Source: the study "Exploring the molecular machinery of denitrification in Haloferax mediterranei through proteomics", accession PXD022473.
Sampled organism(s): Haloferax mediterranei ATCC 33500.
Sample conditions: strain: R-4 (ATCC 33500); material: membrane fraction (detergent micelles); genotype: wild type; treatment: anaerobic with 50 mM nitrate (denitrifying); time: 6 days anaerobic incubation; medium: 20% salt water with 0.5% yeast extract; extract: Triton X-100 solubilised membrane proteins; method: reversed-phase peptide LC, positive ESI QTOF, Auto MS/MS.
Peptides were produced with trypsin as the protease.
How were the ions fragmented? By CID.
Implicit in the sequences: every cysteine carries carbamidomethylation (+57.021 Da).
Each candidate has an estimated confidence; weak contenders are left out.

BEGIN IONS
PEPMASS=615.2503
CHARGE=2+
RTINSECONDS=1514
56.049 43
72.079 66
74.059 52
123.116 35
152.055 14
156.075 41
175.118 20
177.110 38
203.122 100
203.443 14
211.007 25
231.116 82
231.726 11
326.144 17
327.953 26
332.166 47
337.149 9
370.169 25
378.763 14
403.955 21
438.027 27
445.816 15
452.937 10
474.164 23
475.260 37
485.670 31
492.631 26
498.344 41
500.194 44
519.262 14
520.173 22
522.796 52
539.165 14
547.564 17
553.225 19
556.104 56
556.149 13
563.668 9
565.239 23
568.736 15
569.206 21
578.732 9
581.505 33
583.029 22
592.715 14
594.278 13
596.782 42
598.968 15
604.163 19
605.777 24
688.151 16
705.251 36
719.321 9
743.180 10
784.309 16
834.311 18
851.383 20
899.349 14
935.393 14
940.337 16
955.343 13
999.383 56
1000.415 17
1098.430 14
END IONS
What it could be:
- MVTDMSGM[Oxidation]ADR - leaning, 80%
- MVTDM[Oxidation]SGMADR - doubtful, 10%
Source protein: NADH dehydrogenase, subunit M (Ubiquinone) (nuoM, I3R393) | Protein's organism: Haloferax mediterranei | Observed mass: 1228.486 Da
Peaks accounted for, taking the likeliest candidate: {"immonium V": 72.079, "immonium T": 74.059, "y1+": 175.118, "a2+": 203.122, "b2+": 231.116, "b3+": 332.166, "y9++": 500.194, "y5+": 565.239, "y9+": 999.383}